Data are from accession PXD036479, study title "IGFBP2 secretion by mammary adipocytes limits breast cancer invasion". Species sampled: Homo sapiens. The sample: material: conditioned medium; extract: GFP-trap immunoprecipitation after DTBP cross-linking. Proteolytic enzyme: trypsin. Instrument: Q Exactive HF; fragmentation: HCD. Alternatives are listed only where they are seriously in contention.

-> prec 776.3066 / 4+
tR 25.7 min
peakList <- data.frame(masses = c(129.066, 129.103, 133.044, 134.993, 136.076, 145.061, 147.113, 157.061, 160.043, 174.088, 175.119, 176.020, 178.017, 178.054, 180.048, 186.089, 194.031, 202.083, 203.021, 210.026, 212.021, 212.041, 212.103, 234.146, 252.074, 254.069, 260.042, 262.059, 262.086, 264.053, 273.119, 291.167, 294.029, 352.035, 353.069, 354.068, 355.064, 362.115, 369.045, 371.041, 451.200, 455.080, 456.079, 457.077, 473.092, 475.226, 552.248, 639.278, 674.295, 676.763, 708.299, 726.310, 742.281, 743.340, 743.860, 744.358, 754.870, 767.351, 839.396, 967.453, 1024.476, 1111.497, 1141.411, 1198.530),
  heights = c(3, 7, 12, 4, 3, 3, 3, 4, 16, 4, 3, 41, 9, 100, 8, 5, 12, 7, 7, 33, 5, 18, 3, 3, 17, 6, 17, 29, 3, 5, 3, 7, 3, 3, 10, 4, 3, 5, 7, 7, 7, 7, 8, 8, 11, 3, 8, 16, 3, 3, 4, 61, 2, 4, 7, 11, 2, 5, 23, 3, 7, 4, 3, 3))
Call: NSC(+57.02)GDGFC(+57.02)SRPNMC(+57.02)TC(+57.02)SSGQISSTC(+57.02)GSK
Match confidence: 0.99
Mods: carbamidomethylation on C3, carbamidomethylation on C8, carbamidomethylation on C14, carbamidomethylation on C16 and carbamidomethylation on C25
Bond coverage: 17 of 27
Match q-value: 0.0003
Organism: Homo sapiens
Precursor neutral mass: 3101.197 Da
What each peak is: 147.113 (y1+ +K) | 234.146 (y2+ +S) | 291.167 (y3+ +G) | 451.200 (y4+ +C(+57.02)) | 552.248 (y5+ +T) | 639.278 (y6+ +S) | 726.310 (y7+ +S) | 839.396 (y8+ +I) | 967.453 (y9+ +Q) | 1024.476 (y10+ +G) | 1111.497 (y11+ +S) | 1198.530 (y12+ +S) | 202.083 (b2+ +NS) | 362.115 (b3+ +C(+57.02)) | 1141.411 (b10+) | 676.763 (b12++ +PN) | 742.281 (b13++ +M) | 129.103 (y1-H2O+) | 708.299 (y7-H2O+) | 475.226 (y9-H2O++) | 174.088 (a2+) | 273.119 (int(SGQ)) | 133.044 (imm. C(cam))